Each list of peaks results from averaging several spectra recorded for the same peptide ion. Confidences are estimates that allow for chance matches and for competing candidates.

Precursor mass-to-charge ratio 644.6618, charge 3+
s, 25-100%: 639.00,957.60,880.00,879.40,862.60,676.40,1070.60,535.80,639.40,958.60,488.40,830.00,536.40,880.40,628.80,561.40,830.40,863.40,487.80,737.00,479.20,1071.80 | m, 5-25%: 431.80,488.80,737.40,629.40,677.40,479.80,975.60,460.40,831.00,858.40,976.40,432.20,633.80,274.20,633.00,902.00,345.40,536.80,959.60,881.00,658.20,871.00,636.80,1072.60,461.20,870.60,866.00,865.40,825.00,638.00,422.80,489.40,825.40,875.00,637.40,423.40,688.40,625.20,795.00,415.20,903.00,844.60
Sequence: IAVGSDSDLVIWDTDAVR - 99%
Chemical formula: C84H134N22O30
Calculated mass: 1930.9636 Da
Share of listed intensity explained: 53%
Protein match: Dihydropyrimidinase-related protein 3 (dpysl3, Q52PJ5)
Residues: 401-418
Protein's organism: Danio rerio
Stretches of unproven order: I1-V3, G4-V10
Ions assigned: [(274.20, "y2"), (345.40, "y3"), (431.80, "y7++"), (460.40, "y4"), (488.40, "y8++"), (535.80, "b11++"), (561.40, "y5"), (628.80, "b12++"), (639.00, "precursor-H2O+++"), (676.40, "y6"), (677.40, "y6 iso1"), (737.00, "b14++"), (825.00, "y15++"), (830.00, "b16++"), (862.60, "y7"), (863.40, "y7 iso1"), (870.60, "b17-H2O++"), (879.40, "b17++"), (957.60, "b10"), (958.60, "b10 iso1"), (975.60, "y8"), (1070.60, "b11")]

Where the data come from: The sample is from Danio rerio. Fragmentation: CID. Fragments were measured at unit resolution, so match them within 0.5 m/z.